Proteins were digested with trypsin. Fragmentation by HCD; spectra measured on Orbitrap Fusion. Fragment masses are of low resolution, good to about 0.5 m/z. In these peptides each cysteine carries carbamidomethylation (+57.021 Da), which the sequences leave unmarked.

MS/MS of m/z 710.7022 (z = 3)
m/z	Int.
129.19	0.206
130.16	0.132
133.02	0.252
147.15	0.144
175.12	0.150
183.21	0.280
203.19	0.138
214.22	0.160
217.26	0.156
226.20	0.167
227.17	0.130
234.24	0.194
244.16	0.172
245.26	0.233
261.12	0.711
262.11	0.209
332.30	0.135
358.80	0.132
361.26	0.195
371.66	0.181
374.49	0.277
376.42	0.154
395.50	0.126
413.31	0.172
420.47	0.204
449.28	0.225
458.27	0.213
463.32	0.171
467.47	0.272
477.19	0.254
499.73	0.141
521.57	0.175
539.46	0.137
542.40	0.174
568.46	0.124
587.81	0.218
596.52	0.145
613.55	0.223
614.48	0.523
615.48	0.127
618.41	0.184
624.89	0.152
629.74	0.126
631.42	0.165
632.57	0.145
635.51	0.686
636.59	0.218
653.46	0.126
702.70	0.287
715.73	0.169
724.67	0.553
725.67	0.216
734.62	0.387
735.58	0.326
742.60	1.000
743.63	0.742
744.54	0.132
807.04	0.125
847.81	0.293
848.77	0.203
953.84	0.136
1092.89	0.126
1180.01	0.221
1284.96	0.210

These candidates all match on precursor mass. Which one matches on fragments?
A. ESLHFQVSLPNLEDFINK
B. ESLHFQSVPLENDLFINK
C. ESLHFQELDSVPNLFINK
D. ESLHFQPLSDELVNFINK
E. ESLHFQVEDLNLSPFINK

It is D, ESLHFQPLSDELVNFINK.

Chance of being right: 99%
Assigned peaks: y3 at 374.49, y4 at 521.57, y5 at 635.51, y6 at 734.62, y7 at 847.81, b2 at 217.26, b4 at 467.47, b4^2 at 234.24, b5 at 614.48, b6 at 742.60, b7^2 at 420.47, b8^2 at 477.19, b5-18 at 596.52, b5 isotope at 615.48, y5 isotope at 636.59, y7 isotope at 848.77